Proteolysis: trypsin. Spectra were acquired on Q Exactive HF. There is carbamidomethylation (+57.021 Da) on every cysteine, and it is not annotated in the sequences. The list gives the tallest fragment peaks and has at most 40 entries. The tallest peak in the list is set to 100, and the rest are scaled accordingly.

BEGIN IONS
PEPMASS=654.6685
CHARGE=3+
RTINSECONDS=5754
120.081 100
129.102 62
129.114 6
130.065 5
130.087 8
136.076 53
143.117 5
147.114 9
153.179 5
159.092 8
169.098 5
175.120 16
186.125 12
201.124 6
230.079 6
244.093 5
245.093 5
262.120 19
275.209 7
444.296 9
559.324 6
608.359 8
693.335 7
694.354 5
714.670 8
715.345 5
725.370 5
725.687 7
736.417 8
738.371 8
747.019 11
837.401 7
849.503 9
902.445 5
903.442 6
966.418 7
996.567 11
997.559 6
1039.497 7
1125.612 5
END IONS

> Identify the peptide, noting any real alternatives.
GKFQDNFEFLQWFKK
Est. probability: 99%

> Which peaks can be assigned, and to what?
120.08 is immonium F; 129.10 is y1-H2O; 130.09 is y1-NH3; 147.11 is y1; 159.09 is immonium W; 169.10 is b2-NH3; 186.13 is b2; 230.08 is int. DN; 244.09 is int. QD; 262.12 is int. NF; 275.21 is y2; 608.36 is y4; 736.42 is y5; 837.40 is b7; 849.50 is y6; 996.57 is y7; 1125.61 is y8